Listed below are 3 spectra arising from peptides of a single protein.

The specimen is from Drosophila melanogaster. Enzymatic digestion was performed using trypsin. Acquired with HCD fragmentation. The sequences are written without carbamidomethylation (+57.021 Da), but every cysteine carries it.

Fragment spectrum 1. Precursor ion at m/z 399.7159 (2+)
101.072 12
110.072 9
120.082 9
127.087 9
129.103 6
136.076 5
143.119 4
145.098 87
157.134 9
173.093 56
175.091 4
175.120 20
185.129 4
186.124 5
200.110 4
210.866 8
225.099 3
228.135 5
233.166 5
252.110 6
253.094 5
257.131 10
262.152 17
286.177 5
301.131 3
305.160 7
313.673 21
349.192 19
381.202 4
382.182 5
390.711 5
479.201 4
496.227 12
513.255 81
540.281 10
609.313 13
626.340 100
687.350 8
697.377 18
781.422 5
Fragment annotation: y1 = 175.120, y2 = 262.152, y4 = 513.255, y4 2+ = 257.131, y5 = 626.340, y5 2+ = 313.673, y6 = 697.377, y6 2+ = 349.192, b2 = 173.093, b3 = 286.177, y3-H2O = 381.202, y3-NH3 = 382.182, y4-NH3 = 496.227, y5-NH3 = 609.313, y5-NH3 2+ = 305.160, a2 = 145.098, precursor-H2O 2+ = 390.711, int AL-CO = 157.134, int AL = 185.129, int HS = 225.099, int LN = 228.135, int NH = 252.110, immonium H = 110.072
Plausible peptides:
1. TALNHSR (prob. 98%)

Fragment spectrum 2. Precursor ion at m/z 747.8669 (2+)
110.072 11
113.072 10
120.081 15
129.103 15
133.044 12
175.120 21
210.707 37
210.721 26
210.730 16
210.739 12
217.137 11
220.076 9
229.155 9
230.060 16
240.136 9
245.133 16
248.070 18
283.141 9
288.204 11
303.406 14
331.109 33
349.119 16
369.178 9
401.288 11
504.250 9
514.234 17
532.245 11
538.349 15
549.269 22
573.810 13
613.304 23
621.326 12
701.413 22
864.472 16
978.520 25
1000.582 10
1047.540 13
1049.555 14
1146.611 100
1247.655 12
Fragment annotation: y1 = 175.120, y2 = 288.204, y3 = 401.288, y4 = 538.349, y5 = 701.413, y6 = 864.472, y7 = 978.520, y8 = 1049.555, y9 = 1146.611, y9 2+ = 573.810, y10 = 1247.655, b2 = 248.070, b3 = 349.119, b2-H2O = 230.060, b3-H2O = 331.109, a1 = 133.044, a2 = 220.076, int PAN = 283.141, immonium H = 110.072
Plausible peptides:
1. CSTPANYYHILR (prob. 99%)

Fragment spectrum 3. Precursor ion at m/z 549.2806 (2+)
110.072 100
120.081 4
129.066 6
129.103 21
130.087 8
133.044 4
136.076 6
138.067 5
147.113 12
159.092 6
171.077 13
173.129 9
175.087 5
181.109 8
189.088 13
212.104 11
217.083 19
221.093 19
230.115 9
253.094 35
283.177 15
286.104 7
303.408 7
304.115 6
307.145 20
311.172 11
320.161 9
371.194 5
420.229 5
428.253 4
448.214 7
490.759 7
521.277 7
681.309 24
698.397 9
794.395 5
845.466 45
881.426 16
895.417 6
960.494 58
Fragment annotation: y5 = 428.253, y7 = 698.397, y8 = 845.466, y9 = 960.494, b2 = 253.094, b8 = 895.417, b8 2+ = 448.214, int AG = 129.066, immonium H = 110.072, immonium F = 120.081
Plausible peptides:
1. HDFNRPAGIA (prob. 99%)

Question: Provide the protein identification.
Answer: 2-oxoglutarate dehydrogenase, mitochondrial (Ogdh1, A8JNU6).

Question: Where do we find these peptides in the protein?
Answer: CSTPANYYHILR (824-835), TALNHSR (967-973), HDFNRPAGIA (1049-1058).

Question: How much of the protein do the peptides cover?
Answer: Coverage: 29 of 1105 residues, 3%.